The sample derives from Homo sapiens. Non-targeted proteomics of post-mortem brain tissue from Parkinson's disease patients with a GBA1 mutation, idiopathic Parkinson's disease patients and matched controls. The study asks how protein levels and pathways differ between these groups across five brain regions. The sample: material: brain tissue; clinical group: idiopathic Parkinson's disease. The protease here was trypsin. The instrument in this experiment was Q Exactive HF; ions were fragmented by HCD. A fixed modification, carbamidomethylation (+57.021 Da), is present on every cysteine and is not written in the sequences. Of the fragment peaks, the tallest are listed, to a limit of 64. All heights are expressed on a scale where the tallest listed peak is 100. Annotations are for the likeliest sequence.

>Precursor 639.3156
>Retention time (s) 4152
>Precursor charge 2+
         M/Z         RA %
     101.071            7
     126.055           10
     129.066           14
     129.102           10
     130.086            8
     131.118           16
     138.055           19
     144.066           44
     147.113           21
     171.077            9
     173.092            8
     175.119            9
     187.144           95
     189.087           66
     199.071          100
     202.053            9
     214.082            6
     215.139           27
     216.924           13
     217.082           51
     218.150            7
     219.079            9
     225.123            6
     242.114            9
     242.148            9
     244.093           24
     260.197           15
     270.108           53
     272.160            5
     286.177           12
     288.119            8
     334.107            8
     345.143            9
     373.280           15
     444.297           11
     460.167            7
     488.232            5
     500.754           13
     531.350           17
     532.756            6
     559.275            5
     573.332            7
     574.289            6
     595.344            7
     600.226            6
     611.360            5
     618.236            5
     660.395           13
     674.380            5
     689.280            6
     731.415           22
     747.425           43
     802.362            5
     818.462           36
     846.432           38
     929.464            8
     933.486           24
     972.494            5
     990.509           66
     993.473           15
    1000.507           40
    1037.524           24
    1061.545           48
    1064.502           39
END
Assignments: [(147.113, "y1"), (260.197, "y2"), (373.280, "y3"), (531.350, "y5"), (660.395, "y6"), (747.425, "y7"), (818.462, "y8"), (933.486, "y9"), (990.509, "y10"), (1061.545, "y11"), (217.082, "b2"), (288.119, "b3"), (345.143, "b4"), (460.167, "b5"), (618.236, "b7"), (129.102, "y1-H2O"), (130.086, "y1-NH3"), (972.494, "y10-H2O"), (199.071, "b2-H2O"), (270.108, "b3-H2O"), (600.226, "b7-H2O"), (189.087, "a2"), (101.071, "internal AG-CO"), (129.066, "internal AG"), (173.092, "internal TA"), (244.093, "internal AGD"), (272.160, "internal SAL")]
Match: DTAGDASESALLK
Assignment confidence: 0.99
Other candidates: -
Modified residues: none
Chemical formula: C52H88N14O23
Theoretical neutral mass: 1276.6147 Da
Precursor mass error: +1.5 ppm
Matched intensity: 54%
Cleavages seen: 10 of 12
Protein: Sodium/potassium-transporting ATPase subunit alpha-2 (ATP1A2, P50993)
Position in protein: 444-456
Protein's organism: Homo sapiens
Observed mass: 1276.617 Da